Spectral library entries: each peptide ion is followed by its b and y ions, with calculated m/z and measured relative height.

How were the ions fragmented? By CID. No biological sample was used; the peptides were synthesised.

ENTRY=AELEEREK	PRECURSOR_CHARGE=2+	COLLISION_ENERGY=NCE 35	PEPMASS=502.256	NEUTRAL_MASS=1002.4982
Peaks
857.400  39% [b7]
803.426  63% [y6]
728.357  11% [b6]
690.342  40% [y5]
572.256  17% [b5]
561.299  38% [y4]
466.738  79% [y7 2+]
443.214  38% [b4]
432.257  53% [y3]
429.204  5% [b7 2+]
402.217  100% [y6 2+]
314.171  14% [b3]
281.153  6% [y4 2+]
276.155  16% [y2]
201.087  38% [b2]

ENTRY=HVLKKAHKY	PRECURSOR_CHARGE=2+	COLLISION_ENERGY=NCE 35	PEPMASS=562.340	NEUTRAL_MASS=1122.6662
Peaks
942.600  22% [b8]
887.546  83% [y7]
814.505  11% [b7]
774.462  39% [y6]
677.446  5% [b6]
646.367  5% [y5]
518.272  54% [y4]
493.811  3% [y8 2+]
478.314  2% [b4]
471.803  100% [b8 2+]
447.235  2% [y3]
387.735  4% [y6 2+]
339.227  5% [b6 2+]
323.687  3% [y5 2+]
310.176  19% [y2]
303.708  9% [b5 2+]
182.081  20% [y1]

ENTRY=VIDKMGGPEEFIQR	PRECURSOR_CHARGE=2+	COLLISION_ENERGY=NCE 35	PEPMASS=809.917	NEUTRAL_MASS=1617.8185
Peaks
1519.757  1% [y13]
1444.714  3% [b13]
1406.673  4% [y12]
1316.656  3% [b12]
1291.646  2% [y11]
1203.571  3% [b11]
1163.551  53% [y10]
1056.503  7% [b10]
1032.511  100% [y9]
975.489  28% [y8]
927.460  4% [b9]
918.468  24% [y7]
821.415  1% [y6]
798.418  1% [b8]
760.382  6% [y13 2+]
703.840  34% [y12 2+]
701.365  9% [b7]
692.373  9% [y5]
658.831  1% [b12 2+]
646.327  23% [y11 2+]
644.344  9% [b6]
602.289  1% [b11 2+]
587.322  23% [b5]
582.279  1% [y10 2+]
563.330  13% [y4]
488.248  2% [y8 2+]
459.738  1% [y7 2+]
456.282  6% [b4]
416.262  4% [y3]
351.186  1% [b7 2+]
328.187  4% [b3]
303.178  3% [y2]

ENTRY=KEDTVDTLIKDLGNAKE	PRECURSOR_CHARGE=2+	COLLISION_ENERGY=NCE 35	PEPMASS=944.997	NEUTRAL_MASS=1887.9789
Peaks
1760.891  1% [y16]
1741.933  1% [b16]
1631.849  3% [y15]
1613.838  7% [b15]
1542.801  5% [b14]
1516.822  10% [y14]
1428.758  4% [b13]
1415.774  5% [y13]
1371.737  13% [b12]
1316.706  17% [y12]
1258.652  27% [b11]
1201.679  39% [y11]
1143.626  12% [b10]
1100.631  9% [y10]
1015.531  30% [b9]
987.547  19% [y9]
902.447  21% [b8]
880.949  24% [y16 2+]
874.463  33% [y8]
871.470  100% [b16 2+]
816.428  21% [y15 2+]
807.423  21% [b15 2+]
789.362  5% [b7]
758.914  5% [y14 2+]
746.368  20% [y7]
714.883  2% [b13 2+]
708.391  2% [y13 2+]
688.315  34% [b6]
686.372  3% [b12 2+]
631.341  32% [y6]
601.343  2% [y11 2+]
573.288  7% [b5]
572.316  2% [b10 2+]
518.257  9% [y5]
508.269  1% [b9 2+]
494.277  2% [y9 2+]
474.219  2% [b4]
461.235  2% [y4]
373.172  7% [b3]
347.193  3% [y3]
276.155  3% [y2]

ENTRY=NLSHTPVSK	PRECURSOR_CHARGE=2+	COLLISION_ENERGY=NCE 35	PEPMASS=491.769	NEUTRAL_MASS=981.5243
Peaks
868.489  1% [y8]
836.426  6% [b8]
755.405  100% [y7]
749.394  13% [b7]
668.373  39% [y6]
650.326  9% [b6]
553.273  16% [b5]
531.314  25% [y5]
452.225  7% [b4]
434.748  20% [y8 2+]
430.266  31% [y4]
418.717  1% [b8 2+]
378.206  43% [y7 2+]
375.201  1% [b7 2+]
334.690  7% [y6 2+]
333.213  1% [y3]
325.666  4% [b6 2+]
315.166  6% [b3]
266.160  1% [y5 2+]
234.145  8% [y2]
228.134  25% [b2]
147.113  1% [y1]

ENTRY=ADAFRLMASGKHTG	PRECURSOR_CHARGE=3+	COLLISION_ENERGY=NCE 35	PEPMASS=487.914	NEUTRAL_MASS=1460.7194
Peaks
1148.588  1% [b11]
1020.493  1% [b10]
963.472  3% [b9]
901.456  1% [y9]
876.440  5% [b8]
805.403  7% [b7]
788.372  5% [y8]
695.848  31% [y13 2+]
693.851  3% [b13 2+]
674.362  11% [b6]
657.331  22% [y7]
643.327  8% [b12 2+]
638.335  100% [y12 2+]
602.816  19% [y11 2+]
586.294  17% [y6]
574.798  4% [b11 2+]
561.278  8% [b5]
529.282  10% [y10 2+]
510.750  1% [b10 2+]
499.262  7% [y5]
482.239  31% [b9 2+]
451.232  34% [y9 2+]
442.241  10% [y4]
438.723  12% [b8 2+]
405.177  2% [b4]
403.205  15% [b7 2+]
394.690  13% [y8 2+]
337.685  5% [b6 2+]
329.169  11% [y7 2+]
314.146  7% [y3]
293.651  8% [y6 2+]
281.143  10% [b5 2+]
258.108  7% [b3]
250.135  1% [y5 2+]
187.071  11% [b2]
177.087  3% [y2]

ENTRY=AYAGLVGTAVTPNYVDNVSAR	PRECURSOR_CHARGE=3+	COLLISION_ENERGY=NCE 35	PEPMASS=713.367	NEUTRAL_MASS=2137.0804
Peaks
1563.776  1% [y15]
1378.700  1% [b14]
1235.601  1% [y11]
1215.637  2% [b13]
1134.554  13% [y10]
1101.594  1% [b12]
1037.501  5% [y9]
1034.029  1% [y20 2+]
1004.541  10% [b11]
952.497  2% [y19 2+]
923.458  11% [y8]
916.979  3% [y18 2+]
903.493  21% [b10]
888.468  3% [y17 2+]
831.926  3% [y16 2+]
804.425  5% [b9]
782.392  7% [y15 2+]
760.395  54% [y7]
753.881  3% [y14 2+]
733.388  2% [b8]
703.357  7% [y13 2+]
667.839  11% [y12 2+]
661.326  82% [y6]
632.340  5% [b7]
618.304  23% [y11 2+]
575.319  24% [b6]
567.781  100% [y10 2+]
546.299  16% [y5]
519.254  2% [y9 2+]
476.250  18% [b5]
462.233  7% [y8 2+]
432.257  6% [y4]
380.701  4% [y7 2+]
363.166  3% [b4]
333.188  23% [y3]
331.167  1% [y6 2+]
306.145  3% [b3]
273.653  1% [y5 2+]
246.156  5% [y2]
235.108  2% [b2]